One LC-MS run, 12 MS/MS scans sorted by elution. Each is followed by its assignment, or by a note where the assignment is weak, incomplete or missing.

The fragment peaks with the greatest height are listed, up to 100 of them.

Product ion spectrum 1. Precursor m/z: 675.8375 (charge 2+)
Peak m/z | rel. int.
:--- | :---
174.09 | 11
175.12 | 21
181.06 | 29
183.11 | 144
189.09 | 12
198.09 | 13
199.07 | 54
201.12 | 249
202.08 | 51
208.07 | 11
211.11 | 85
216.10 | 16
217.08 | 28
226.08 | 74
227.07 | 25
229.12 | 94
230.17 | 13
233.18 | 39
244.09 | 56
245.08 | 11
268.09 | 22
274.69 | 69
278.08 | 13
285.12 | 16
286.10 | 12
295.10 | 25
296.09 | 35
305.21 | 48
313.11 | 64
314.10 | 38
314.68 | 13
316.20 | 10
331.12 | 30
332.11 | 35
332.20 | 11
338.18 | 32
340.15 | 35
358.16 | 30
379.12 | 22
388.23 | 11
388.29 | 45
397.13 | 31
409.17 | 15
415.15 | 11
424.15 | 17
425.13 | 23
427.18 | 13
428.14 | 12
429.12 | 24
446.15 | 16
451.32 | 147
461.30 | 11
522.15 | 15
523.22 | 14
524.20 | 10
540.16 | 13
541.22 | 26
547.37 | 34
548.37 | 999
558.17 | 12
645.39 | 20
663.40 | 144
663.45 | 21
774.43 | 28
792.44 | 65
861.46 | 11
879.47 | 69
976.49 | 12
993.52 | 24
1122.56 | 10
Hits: {"EVENSEDPK(+304.21)": "confident"}
Explained peaks: 451.32 y1+; 548.37 y2+; 663.40 y3+; 792.44 y4+; 879.47 y5+; 993.52 y6+; 1122.56 y7+; 229.12 b2+; 358.16 b3+; 645.39 y3-H2O+; 774.43 y4-H2O+; 861.46 y5-H2O+; 976.49 y6-NH3+; 211.11 b2-H2O+; 340.15 b3-H2O+; 541.22 b5-H2O+; 201.12 a2+; 174.09 internal NS-CO; 189.09 internal SE-CO; 199.07 internal SE-H2O; 202.08 internal NS; 216.10 internal EN-CO; 217.08 internal SE; 226.08 internal EN-H2O; 227.07 internal ED-H2O; 244.09 internal EN; 245.08 internal ED; 313.11 internal ENS-H2O; 314.10 internal SED-H2O; 331.12 internal ENS; 332.11 internal SED; 446.15 internal NSED; 305.21 tag ion

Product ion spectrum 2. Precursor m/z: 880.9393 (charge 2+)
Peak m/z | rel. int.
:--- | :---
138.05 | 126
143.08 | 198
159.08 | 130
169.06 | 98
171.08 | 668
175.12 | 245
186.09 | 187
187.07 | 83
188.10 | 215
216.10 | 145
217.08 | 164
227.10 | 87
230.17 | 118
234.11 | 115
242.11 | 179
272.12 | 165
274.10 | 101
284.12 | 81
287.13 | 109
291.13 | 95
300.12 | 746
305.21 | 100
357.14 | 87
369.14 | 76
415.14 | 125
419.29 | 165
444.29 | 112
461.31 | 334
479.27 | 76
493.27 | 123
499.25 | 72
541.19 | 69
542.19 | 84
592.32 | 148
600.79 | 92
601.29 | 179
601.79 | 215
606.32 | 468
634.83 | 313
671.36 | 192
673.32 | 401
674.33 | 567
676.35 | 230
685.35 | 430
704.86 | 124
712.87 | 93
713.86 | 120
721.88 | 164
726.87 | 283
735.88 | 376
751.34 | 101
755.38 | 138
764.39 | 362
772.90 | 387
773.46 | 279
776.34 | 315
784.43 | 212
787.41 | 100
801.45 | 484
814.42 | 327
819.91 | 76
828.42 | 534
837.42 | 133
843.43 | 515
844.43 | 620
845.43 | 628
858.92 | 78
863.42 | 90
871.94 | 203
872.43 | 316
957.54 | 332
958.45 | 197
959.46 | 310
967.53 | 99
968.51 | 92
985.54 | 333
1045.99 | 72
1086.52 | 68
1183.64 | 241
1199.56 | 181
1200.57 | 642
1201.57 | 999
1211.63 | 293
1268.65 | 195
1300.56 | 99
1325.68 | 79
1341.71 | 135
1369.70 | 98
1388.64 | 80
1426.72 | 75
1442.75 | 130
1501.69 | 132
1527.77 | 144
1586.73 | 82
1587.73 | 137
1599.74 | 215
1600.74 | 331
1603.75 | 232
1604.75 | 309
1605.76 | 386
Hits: {"(+304.21)-RPGGEPSPEGTTGQS": "confident"}
Explained peaks: 234.11 y2+; 291.13 y3+; 776.34 y8+; 1300.56 y14+; 461.31 b1+; 801.45 b5+; 985.54 b7+; 493.27 b7++; 1211.63 b9+; 606.32 b9++; 1268.65 b10+; 634.83 b10++; 1369.70 b11+; 685.35 b11++; 735.88 b12++; 1527.77 b13+; 764.39 b13++; 828.42 b14++; 216.10 y2-H2O+; 217.08 y2-NH3+; 274.10 y3-NH3+; 784.43 b5-NH3+; 967.53 b7-H2O+; 968.51 b7-NH3+; 676.35 b11-H2O++; 726.87 b12-H2O++; 755.38 b13-H2O++; 773.46 a5+; 957.54 a7+; 1183.64 a9+; 1341.71 a11+; 871.94 prec-H2O++; 872.43 prec-NH3++; 284.12 internal GEP; 287.13 internal TGQ; 305.21 tag ion

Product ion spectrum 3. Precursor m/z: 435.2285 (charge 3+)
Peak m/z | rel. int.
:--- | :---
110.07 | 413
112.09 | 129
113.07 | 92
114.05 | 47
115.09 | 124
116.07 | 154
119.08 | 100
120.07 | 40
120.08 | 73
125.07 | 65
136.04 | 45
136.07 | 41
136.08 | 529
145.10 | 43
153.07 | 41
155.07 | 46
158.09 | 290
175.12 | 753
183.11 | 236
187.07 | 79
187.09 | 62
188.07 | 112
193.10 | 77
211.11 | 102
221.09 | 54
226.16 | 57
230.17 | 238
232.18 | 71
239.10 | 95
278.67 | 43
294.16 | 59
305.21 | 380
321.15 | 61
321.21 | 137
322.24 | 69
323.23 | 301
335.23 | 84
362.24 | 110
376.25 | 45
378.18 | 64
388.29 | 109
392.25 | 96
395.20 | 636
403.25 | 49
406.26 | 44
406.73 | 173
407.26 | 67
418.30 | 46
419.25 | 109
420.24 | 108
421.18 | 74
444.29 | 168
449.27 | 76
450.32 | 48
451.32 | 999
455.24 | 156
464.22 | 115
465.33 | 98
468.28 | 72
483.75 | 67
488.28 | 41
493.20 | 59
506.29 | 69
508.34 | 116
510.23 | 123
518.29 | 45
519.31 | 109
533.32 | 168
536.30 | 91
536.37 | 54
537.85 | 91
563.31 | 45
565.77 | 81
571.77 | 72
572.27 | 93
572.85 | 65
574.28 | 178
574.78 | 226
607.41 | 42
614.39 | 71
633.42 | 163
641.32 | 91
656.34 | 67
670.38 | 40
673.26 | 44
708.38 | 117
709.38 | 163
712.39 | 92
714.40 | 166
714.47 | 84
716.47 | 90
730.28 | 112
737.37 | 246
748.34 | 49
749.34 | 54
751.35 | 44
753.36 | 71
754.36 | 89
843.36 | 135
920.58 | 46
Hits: {"(+304.21)-RLGM(+31.99)DGYR": "fairly confident"}
Explained peaks: 175.12 y1+; 395.20 y3+; 510.23 y4+; 673.26 y5+; 730.28 y6+; 843.36 y7+; 455.24 b5++; 483.75 b6++; 158.09 y1-NH3+; 321.15 y2-NH3+; 378.18 y3-NH3+; 493.20 y4-NH3+; 614.39 b3-NH3+; 112.09 imm. R-NH3; 136.08 imm. Y; 305.21 tag ion

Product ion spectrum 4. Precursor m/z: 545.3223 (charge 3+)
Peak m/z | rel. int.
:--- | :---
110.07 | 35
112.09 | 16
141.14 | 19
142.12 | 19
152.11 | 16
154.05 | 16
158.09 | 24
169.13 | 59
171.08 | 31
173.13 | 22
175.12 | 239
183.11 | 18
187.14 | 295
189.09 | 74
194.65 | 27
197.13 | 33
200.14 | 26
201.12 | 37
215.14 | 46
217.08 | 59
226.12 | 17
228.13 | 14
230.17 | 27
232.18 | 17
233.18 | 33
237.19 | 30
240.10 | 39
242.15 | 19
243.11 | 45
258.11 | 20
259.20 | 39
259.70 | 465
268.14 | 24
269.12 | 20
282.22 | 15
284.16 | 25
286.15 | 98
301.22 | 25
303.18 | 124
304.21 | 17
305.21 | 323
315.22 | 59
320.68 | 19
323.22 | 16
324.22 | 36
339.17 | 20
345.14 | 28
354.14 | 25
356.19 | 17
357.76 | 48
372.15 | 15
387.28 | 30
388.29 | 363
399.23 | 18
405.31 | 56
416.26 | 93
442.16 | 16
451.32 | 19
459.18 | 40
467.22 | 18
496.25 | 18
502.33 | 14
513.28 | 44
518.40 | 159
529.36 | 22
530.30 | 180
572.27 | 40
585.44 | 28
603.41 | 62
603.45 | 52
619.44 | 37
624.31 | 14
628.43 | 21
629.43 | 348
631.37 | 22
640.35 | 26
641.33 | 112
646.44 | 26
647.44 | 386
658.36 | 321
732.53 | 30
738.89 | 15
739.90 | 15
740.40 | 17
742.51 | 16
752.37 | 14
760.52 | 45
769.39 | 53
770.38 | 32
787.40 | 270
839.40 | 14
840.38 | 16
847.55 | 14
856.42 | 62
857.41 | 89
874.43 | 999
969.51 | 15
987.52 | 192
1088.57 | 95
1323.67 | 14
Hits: {"K(+304.21)LTISEQNIQR": "leaning", "(+304.21)-KLTISEQNIQR": "doubtful"}
Explained peaks (best match): 175.12 y1+; 303.18 y2+; 416.26 y3+; 530.30 y4+; 658.36 y5+; 787.40 y6+; 874.43 y7+; 987.52 y8+; 1088.57 y9+; 647.44 b3+; 324.22 b3++; 760.52 b4+; 847.55 b5+; 158.09 y1-NH3+; 286.15 y2-NH3+; 399.23 y3-NH3+; 513.28 y4-NH3+; 641.33 y5-NH3+; 769.39 y6-H2O+; 770.38 y6-NH3+; 856.42 y7-H2O+; 857.41 y7-NH3+; 969.51 y8-H2O+; 529.36 b2-NH3+; 629.43 b3-H2O+; 315.22 b3-H2O++; 742.51 b4-H2O+; 405.31 a1+; 518.40 a2+; 619.44 a3+; 732.53 a4+; 173.13 internal IS-CO; 183.11 internal IS-H2O; 187.14 internal LT-CO; 189.09 internal SE-CO; 197.13 internal LT-H2O; 200.14 internal NI-CO; 201.12 internal IS; 215.14 internal LT; 217.08 internal SE; 228.13 internal NI; 240.10 internal EQ-H2O; 242.15 internal IQ; 243.11 internal QN; 258.11 internal EQ; 345.14 internal SEQ; 354.14 internal EQN-H2O; 356.19 internal QNI; 372.15 internal EQN; 459.18 internal SEQN; 112.09 imm. R-NH3; 305.21 tag ion

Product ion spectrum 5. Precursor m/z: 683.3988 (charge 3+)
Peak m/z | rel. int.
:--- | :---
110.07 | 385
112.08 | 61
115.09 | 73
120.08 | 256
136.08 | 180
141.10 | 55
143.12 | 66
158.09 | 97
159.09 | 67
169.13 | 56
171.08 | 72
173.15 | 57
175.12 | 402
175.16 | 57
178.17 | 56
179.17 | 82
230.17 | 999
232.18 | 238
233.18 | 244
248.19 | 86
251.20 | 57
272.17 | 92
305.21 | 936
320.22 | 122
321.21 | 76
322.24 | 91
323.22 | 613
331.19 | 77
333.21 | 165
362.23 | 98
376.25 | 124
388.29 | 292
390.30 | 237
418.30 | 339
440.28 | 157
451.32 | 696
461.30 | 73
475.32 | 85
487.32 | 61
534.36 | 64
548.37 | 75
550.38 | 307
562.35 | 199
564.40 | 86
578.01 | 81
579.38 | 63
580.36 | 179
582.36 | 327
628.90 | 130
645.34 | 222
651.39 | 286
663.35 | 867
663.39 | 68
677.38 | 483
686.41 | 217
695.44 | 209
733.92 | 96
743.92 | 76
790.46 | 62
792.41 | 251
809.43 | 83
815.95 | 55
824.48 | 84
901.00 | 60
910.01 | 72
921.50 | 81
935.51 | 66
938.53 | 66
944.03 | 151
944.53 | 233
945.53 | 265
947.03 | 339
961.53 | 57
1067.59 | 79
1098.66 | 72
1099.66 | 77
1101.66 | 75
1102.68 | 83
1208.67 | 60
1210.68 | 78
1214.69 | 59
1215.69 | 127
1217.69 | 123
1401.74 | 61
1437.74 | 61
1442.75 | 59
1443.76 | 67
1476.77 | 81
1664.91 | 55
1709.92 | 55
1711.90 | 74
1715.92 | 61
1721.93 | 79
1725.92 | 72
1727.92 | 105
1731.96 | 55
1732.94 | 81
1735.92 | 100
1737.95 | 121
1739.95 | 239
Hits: {"(+304.21)-LGSN(+0.98)DK(+304.21)EIMK(+304.21)": "confident"}
Explained peaks: 451.32 y1+; 582.36 y2+; 695.44 y3+; 824.48 y4+; 628.90 y5++; 686.41 y6++; 743.92 y7++; 815.95 y9++; 418.30 b1+; 475.32 b2+; 562.35 b3+; 677.38 b4+; 792.41 b5+; 733.92 b8++; 390.30 a1+; 534.36 a3+; 790.46 internal DK(+304.21)EI; 305.21 tag ion

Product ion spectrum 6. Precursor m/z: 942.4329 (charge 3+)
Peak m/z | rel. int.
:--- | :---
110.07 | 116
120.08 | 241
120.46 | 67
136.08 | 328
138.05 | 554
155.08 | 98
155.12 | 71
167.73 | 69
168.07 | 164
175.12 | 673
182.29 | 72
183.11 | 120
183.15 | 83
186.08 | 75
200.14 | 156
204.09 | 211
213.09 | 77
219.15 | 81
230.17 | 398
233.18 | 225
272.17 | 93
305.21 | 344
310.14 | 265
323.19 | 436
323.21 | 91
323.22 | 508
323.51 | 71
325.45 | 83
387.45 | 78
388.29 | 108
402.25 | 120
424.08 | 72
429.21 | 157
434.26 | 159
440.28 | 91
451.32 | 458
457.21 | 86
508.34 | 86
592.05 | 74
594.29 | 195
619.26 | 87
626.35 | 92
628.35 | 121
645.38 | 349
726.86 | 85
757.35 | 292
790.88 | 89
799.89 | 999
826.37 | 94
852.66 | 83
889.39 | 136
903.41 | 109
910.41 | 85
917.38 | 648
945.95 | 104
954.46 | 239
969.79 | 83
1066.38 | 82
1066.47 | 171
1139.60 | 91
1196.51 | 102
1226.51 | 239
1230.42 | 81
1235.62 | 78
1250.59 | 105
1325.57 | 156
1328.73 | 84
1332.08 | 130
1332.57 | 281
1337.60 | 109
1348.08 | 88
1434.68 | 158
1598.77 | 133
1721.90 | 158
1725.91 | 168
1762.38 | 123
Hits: {"(+304.21)-EC(+57.02)YC(+57.02)PPDFPSALYC(+57.02)DSRNLR selected as M+1": "fairly confident"}
Explained peaks: 175.12 y1+; 402.25 y3+; 645.38 y5+; 323.19 y5++; 1598.77 y13+; 799.89 y13++; 954.46 y16++; 434.26 b1+; 594.29 b2+; 757.35 b3+; 917.38 b4+; 1226.51 b7+; 628.35 y5-NH3+; 903.41 y7-NH3+; 1066.47 y8-NH3+; 1250.59 y10-NH3+; 1434.68 y12-NH3+; 790.88 y13-H2O++; 945.95 y16-NH3++; 889.39 a4+; 213.09 internal PD; 310.14 internal PPD; 457.21 internal PPDF; 120.08 imm. F; 136.08 imm. Y; 305.21 tag ion

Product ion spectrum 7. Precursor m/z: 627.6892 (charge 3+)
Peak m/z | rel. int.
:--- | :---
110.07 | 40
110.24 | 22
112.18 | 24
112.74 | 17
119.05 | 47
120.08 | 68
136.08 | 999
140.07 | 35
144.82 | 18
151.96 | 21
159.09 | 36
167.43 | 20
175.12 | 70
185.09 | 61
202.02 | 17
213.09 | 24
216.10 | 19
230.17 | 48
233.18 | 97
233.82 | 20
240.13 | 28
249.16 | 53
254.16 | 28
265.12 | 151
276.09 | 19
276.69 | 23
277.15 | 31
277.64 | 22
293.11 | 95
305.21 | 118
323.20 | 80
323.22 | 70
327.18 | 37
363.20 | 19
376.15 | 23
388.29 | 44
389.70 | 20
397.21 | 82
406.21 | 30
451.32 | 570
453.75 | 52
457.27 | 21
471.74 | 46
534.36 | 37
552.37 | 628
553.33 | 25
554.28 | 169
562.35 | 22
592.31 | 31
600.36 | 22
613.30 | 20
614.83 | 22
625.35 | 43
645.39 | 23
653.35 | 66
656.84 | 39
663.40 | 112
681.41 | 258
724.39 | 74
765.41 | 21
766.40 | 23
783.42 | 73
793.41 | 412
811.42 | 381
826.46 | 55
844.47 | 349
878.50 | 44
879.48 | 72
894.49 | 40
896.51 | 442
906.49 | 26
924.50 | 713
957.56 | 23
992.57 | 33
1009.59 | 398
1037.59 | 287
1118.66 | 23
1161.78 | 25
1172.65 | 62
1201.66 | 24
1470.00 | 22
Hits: {"RPWNVASLIYETK(+304.21)": "confident"}
Explained peaks: 451.32 y1+; 552.37 y2+; 276.69 y2++; 681.41 y3+; 844.47 y4+; 957.56 y5+; 254.16 b2+; 554.28 b4+; 277.64 b4++; 653.35 b5+; 327.18 b5++; 724.39 b6+; 811.42 b7+; 406.21 b7++; 924.50 b8+; 1037.59 b9+; 534.36 y2-H2O+; 663.40 y3-H2O+; 826.46 y4-H2O+; 793.41 b7-H2O+; 397.21 b7-H2O++; 906.49 b8-H2O+; 453.75 b8-H2O++; 592.31 b10-NH3++; 656.84 b11-NH3++; 625.35 a5+; 783.42 a7+; 896.51 a8+; 1009.59 a9+; 249.16 internal IY-CO; 265.12 internal YE-CO; 277.15 internal IY; 293.11 internal YE; 136.08 imm. Y; 159.09 imm. W; 305.21 tag ion

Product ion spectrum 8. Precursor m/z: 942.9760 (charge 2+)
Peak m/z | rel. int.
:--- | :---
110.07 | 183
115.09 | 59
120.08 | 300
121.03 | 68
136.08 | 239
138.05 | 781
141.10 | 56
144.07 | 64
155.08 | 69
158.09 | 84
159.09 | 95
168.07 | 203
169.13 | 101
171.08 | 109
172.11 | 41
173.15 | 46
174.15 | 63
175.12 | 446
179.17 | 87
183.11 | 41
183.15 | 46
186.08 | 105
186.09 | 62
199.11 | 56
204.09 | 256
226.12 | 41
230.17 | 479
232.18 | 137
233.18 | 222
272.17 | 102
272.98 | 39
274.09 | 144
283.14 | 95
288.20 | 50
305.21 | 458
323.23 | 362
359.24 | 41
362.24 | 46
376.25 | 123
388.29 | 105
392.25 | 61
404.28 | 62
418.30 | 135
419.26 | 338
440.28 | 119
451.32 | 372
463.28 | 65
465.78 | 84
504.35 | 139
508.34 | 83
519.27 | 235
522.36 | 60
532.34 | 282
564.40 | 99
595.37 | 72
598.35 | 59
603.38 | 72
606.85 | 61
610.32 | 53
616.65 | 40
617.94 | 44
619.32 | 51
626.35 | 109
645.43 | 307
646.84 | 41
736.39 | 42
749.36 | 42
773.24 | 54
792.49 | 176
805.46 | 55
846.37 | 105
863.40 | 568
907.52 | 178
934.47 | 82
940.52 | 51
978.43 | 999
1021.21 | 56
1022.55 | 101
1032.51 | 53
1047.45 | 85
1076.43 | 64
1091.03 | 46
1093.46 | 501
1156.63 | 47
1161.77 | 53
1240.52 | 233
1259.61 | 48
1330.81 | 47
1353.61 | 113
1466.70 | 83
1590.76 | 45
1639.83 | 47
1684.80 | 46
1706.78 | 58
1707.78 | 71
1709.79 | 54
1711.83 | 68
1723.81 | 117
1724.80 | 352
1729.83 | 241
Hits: {"(+304.21)-NLLFN(+0.98)DNTEC(+57.02)LAR": "confident"}
Explained peaks: 175.12 y1+; 359.24 y3+; 519.27 y4+; 749.36 y6+; 863.40 y7+; 978.43 y8+; 1093.46 y9+; 1240.52 y10+; 1353.61 y11+; 1466.70 y12+; 419.26 b1+; 532.34 b2+; 645.43 b3+; 792.49 b4+; 907.52 b5+; 1022.55 b6+; 158.09 y1-NH3+; 846.37 y7-NH3+; 1076.43 y9-NH3+; 504.35 a2+; 120.08 imm. F; 305.21 tag ion

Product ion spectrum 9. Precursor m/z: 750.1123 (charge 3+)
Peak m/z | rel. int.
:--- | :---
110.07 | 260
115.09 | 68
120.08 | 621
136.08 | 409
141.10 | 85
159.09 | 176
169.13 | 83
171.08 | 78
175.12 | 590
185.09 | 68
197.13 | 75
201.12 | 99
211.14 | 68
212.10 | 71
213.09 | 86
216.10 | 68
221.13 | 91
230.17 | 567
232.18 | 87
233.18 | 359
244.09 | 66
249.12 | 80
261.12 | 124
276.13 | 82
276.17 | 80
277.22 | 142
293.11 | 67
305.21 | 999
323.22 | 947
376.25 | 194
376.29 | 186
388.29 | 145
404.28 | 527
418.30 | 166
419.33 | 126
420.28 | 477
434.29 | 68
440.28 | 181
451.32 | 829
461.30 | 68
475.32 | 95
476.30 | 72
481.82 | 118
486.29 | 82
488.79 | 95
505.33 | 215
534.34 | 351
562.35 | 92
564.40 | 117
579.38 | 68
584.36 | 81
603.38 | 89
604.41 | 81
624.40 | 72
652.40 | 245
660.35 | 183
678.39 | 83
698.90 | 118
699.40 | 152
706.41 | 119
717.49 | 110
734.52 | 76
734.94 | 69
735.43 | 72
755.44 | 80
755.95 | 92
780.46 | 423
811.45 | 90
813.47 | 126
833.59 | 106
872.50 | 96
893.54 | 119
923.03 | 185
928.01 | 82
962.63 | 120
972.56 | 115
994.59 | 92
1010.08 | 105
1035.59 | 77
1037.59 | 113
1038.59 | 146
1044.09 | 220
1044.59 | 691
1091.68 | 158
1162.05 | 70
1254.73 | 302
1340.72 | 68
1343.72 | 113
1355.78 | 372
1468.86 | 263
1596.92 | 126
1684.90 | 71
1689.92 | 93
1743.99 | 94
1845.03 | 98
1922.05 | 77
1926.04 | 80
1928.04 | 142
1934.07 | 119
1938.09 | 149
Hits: no confident match

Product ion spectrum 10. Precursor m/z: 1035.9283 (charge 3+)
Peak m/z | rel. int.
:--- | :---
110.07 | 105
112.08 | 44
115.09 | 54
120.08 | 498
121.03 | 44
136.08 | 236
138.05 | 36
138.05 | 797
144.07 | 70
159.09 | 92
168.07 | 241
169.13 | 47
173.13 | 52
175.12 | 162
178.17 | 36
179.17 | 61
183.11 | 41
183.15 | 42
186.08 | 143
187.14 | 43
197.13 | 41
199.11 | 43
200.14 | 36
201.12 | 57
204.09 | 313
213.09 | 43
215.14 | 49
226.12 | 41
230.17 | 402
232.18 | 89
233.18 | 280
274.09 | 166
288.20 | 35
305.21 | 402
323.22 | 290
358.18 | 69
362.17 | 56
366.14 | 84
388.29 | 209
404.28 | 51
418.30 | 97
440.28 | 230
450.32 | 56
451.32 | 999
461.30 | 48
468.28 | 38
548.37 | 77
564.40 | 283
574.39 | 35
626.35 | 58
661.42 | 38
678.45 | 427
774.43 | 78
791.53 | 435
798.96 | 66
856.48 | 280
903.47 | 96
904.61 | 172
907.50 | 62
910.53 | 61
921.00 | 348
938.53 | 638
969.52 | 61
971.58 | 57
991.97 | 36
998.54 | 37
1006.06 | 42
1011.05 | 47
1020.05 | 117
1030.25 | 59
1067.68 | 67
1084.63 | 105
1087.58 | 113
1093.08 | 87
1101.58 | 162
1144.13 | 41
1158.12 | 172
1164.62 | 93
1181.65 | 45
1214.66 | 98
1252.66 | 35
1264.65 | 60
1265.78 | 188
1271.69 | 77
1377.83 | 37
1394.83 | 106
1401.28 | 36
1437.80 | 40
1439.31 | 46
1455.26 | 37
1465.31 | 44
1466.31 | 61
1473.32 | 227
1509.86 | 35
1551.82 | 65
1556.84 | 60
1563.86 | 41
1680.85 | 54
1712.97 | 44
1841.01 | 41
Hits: {"(+304.21)-Q(-17.03)VFLYPEK(+304.21)DEPTYILNIK(+304.21)": "leaning"}
Explained peaks: 451.32 y1+; 564.40 y2+; 678.45 y3+; 791.53 y4+; 904.61 y5+; 1067.68 y6+; 1265.78 y8+; 1394.83 y9+; 1509.86 y10+; 971.58 y11++; 1084.63 y13++; 938.53 b5+; 1164.62 b7+; 798.96 b8++; 856.48 b9++; 1841.01 b10+; 921.00 b10++; 969.52 b11++; 1020.05 b12++; 1101.58 b13++; 1158.12 b14++; 1214.66 b15++; 1271.69 b16++; 661.42 y3-NH3+; 1011.05 b12-H2O++; 1093.08 b13-NH3++; 910.53 a5+; 1030.25 prec-NH3+++; 199.11 internal PT; 362.17 internal PTY; 774.43 internal PEK(+304.21)D; 903.47 internal PEK(+304.21)DE; 120.08 imm. F; 136.08 imm. Y; 305.21 tag ion

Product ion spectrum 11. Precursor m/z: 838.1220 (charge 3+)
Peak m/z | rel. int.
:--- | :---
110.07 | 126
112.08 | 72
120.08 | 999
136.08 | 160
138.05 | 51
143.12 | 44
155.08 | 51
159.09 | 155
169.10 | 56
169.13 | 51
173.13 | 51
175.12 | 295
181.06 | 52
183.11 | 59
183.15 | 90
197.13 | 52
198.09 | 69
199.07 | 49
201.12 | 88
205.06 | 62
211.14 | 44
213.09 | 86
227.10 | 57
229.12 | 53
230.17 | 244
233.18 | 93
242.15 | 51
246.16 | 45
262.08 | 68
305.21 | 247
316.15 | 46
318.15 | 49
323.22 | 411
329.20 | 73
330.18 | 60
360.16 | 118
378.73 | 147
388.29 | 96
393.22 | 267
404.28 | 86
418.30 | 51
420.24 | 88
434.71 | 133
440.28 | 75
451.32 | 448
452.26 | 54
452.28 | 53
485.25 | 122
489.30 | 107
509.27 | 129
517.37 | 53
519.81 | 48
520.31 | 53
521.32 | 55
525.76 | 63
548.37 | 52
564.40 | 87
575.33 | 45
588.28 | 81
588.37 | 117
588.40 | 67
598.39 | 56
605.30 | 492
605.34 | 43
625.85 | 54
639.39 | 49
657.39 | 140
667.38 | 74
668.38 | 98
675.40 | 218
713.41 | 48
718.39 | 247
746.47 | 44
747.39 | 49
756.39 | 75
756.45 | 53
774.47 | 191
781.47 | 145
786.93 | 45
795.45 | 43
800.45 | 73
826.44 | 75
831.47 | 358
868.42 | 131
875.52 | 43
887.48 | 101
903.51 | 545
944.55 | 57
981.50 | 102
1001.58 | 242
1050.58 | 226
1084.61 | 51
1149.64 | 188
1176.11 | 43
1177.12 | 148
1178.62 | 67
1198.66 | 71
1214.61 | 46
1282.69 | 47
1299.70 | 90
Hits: {"(+304.21)-PSVSVEFVTNM(+15.99)GIIIPDFAR": "confident"}
Explained peaks: 175.12 y1+; 246.16 y2+; 393.22 y3+; 605.30 y5+; 718.39 y6+; 831.47 y7+; 944.55 y8+; 1001.58 y9+; 489.30 b2+; 588.37 b3+; 675.40 b4+; 774.47 b5+; 903.51 b6+; 1050.58 b7+; 1149.64 b8+; 588.28 y5-NH3+; 1084.61 y10-CH4SO+; 1198.66 y11-CH4SO+; 1299.70 y12-CH4SO+; 657.39 b4-H2O+; 756.45 b5-H2O+; 746.47 a5+; 875.52 a6+; 173.13 internal VT-CO; 183.11 internal VT-H2O; 183.15 internal IP-CO; 201.12 internal VT; 205.06 internal M(+15.99)G; 211.14 internal IP; 213.09 internal PD; 229.12 internal VE; 262.08 internal NM(+15.99); 316.15 internal SVE; 318.15 internal M(+15.99)GI; 360.16 internal PDF; 120.08 imm. F; 305.21 tag ion

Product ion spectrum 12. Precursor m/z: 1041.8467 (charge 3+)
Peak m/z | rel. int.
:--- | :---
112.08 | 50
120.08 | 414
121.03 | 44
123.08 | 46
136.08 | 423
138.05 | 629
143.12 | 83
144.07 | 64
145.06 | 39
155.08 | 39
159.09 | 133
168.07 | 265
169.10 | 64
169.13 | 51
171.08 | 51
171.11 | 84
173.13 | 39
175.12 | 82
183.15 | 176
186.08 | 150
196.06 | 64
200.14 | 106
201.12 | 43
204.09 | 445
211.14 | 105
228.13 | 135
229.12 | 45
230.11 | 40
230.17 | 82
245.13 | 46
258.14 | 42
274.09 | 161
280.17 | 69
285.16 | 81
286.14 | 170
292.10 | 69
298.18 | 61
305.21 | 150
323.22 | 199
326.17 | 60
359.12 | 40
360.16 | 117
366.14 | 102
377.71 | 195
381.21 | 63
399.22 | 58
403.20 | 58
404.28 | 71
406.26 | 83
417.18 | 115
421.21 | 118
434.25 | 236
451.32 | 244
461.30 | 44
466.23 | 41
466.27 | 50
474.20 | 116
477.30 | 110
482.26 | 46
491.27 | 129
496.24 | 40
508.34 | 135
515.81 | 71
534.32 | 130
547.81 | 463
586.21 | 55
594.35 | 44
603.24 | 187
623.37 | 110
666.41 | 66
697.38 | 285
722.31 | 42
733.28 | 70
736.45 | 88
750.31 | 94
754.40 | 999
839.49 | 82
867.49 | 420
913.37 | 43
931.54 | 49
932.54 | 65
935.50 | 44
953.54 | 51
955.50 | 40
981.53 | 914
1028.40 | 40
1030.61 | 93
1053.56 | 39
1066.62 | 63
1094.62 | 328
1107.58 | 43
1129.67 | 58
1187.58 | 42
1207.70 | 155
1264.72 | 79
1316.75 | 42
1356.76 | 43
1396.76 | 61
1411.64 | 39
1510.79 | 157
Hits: {"(+304.21)-TAGYGINILGMDPLSTPFDNEFYNGL": "fairly confident"}
Explained peaks: 466.23 y4+; 406.26 b1+; 477.30 b2+; 534.32 b3+; 697.38 b4+; 754.40 b5+; 867.49 b6+; 981.53 b7+; 1094.62 b8+; 1207.70 b9+; 1264.72 b10+; 1510.79 b12+; 171.11 y2-H2O+; 285.16 y3-H2O+; 286.14 y3-NH3+; 839.49 a6+; 953.54 a7+; 1066.62 a8+; 280.17 internal PLS-H2O; 298.18 internal PLS; 326.17 internal DPL; 359.12 internal DNE; 360.16 internal PFD; 399.22 internal PLST; 417.18 internal LGMD; 474.20 internal PFDN; 603.24 internal PFDNE; 750.31 internal PFDNEF; 120.08 imm. F; 136.08 imm. Y; 305.21 tag ion

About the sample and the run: The specimen is from Homo sapiens. enzyme=trypsin. Mass spectrometer Orbitrap Exploris 480, fragmentation HCD.